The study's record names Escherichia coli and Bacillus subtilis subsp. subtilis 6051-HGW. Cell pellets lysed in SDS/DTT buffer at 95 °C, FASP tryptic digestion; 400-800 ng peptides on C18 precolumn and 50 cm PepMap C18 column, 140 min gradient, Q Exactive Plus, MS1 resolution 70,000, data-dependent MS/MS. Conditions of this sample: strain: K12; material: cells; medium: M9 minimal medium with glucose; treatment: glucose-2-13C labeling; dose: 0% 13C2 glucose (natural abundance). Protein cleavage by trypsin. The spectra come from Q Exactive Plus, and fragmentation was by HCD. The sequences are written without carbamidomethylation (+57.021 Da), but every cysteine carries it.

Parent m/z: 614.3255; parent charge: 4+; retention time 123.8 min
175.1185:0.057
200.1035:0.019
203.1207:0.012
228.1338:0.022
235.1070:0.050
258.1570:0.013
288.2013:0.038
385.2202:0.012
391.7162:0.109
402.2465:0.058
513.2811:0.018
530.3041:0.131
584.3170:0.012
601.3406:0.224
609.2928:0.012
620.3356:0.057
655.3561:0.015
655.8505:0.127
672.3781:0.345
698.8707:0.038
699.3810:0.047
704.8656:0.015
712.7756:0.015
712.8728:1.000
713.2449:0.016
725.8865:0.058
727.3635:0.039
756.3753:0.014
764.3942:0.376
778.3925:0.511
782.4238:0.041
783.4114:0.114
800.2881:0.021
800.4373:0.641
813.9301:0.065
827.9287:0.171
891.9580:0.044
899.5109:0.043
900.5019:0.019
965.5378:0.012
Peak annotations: 175.1185 = y1, 200.1035 = QA internal, 228.1338 = VQ internal, 258.1570 = b2, 288.2013 = y2, 385.2202 = y3-NH3, 402.2465 = y3, 513.2811 = y4-NH3, 530.3041 = y4, 584.3170 = y5-NH3, 601.3406 = y5, 620.3356 = b11++, 655.3561 = y6-NH3, 655.8505 = b12++, 672.3781 = y6, 712.8728 = b13++, 778.3925 = b14++, 783.4114 = y7-NH3, 800.4373 = y7, 827.9287 = b15++, 891.9580 = b16++, 899.5109 = y8
Call: TRGWPETRAALANMVQAAQNLR
Confidence: 0.99
Molecular formula: C104H172N36O31S; Matched intensity: 79%; Bonds covered: 12 of 21; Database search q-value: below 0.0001; Neutral mass: 2453.273 Da; Order not fixed by the main ion series: T1-R2, G3-L11